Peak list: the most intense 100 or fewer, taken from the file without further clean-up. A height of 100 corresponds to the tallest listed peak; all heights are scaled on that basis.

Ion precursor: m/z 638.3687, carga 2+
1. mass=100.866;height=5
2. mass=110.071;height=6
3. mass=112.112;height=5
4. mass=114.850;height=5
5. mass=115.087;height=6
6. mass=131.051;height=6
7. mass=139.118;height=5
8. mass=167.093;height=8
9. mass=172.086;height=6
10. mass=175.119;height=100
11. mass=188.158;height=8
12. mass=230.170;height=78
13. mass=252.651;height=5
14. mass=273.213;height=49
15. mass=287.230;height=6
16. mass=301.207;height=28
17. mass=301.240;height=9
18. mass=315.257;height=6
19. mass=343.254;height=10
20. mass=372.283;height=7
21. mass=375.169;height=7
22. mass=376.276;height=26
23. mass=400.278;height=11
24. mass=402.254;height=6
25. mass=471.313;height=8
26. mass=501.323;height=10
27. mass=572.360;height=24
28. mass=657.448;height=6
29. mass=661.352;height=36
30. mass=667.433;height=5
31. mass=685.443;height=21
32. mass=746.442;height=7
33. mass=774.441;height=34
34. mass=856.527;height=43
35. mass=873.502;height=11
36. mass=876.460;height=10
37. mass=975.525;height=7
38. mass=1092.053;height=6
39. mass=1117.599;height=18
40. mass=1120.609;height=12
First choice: [TMT6plex]-AVTC[Carbamidomethyl]LVIDR 99%
Elemental formula: C52[13C]4H99N14[15N]O16S; Monoisotopic mass: 1274.7219 Da; Share of listed intensity explained: 59%; Cleavages seen: 7 of 8; From protein: cGMP-dependent protein kinase 1 (PRKG1, Q13976); Protein's organism: Homo sapiens; Specificity: one end was not made by the enzyme
Assigned peaks:
175.119  y1
876.460  y7
975.525  y8
301.207  b1
400.278  b2
501.323  b3
661.352  b4
774.441  b5
873.502  b6
273.213  a1
372.283  a2
746.442  a5
375.169  int TC[Carbamidomethyl]L
230.170  intact tag

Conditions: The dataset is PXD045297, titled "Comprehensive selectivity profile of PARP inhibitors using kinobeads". Derived from Homo sapiens. Kinobeads competition pull-down with PARP inhibitors (olaparib, talazoparib, niraparib) in a lysate mix of human cell lines and placenta, in a 9-point dose-response with TMT quantification. The aim is to find kinase off-targets of each inhibitor. Lysate mix (HEK293, K-562, placenta, HepG2) incubated with kinobeads and inhibitor dose series (30 uM start, 5-fold dilution); TMT labelled, no offline fractionation, Orbitrap LC-MS/MS. Experimental condition: material: lysate mix of HEK293, K-562, HepG2 cells and placenta; method: kinobeads pull-down, TMT labelled. Peptides were produced with trypsin as the protease.